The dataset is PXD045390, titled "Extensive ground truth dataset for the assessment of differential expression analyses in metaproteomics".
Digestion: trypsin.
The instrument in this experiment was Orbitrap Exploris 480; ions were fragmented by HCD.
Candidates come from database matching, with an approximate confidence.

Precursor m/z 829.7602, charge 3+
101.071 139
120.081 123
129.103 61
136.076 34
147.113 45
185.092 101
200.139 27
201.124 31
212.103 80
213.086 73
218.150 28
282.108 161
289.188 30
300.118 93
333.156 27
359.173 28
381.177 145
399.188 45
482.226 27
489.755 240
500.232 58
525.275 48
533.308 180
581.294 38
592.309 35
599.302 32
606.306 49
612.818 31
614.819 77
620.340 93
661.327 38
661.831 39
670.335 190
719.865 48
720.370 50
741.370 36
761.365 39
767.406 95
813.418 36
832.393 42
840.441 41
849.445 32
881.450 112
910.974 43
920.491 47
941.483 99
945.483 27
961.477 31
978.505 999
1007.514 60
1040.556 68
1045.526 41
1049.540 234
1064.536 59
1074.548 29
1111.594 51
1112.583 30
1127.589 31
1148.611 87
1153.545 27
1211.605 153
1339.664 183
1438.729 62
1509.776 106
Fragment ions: 147.113: y1 +K, 218.150: y2 +A, 289.188: y3 +A, 533.308: y5 +PF, 620.340: y6 +S, 767.406: y7 +F, 881.450: y8 +N, 978.505: y9 +P, 489.755: y9(2+), 1049.540: y10 +A, 525.275: y10(2+), 1148.611: y11 +V, 213.086: b2 +DP, 300.118: b3 +S, 399.188: b4 +V, 500.232: b5 +T, 599.302: b6 +V, 849.445: b8 +LH, 920.491: b9 +A, 1007.514: b10 +S, 1064.536: b11 +G, 1211.605: b12 +F, 606.306: b12(2+), 1339.664: b13 +Q, 670.335: b13(2+), 1438.729: b14 +V, 719.865: b14(2+), 1509.776: b15 +A, 129.103: y1-H2O, 200.139: y2-H2O, 201.124: y2-NH3, 961.477: y9-NH3, 282.108: b3-H2O, 381.177: b4-H2O, 482.226: b5-H2O, 581.294: b6-H2O, 661.327: b13-H2O(2+), 185.092: a2, 212.103: internal PN, 333.156: internal GFQ, 359.173: internal PNF, 101.071: Q immonium, 120.081: F immonium, 661.831: b13-H2O(2+) iso1, 720.370: b14(2+) iso1
Sequence: DPSVTVLHASGFQVAPNFSPFAAK
Match confidence: very strong, 99%
PTMs: none; Calculated monoisotopic mass: 2486.2594 Da; Precursor mass error: -0.3 ppm; Share of listed intensity explained: 85%; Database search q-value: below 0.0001; Observed mass: 2486.259 Da; Order not shown by the fragments: D1-P2, L7-H8, P20-F21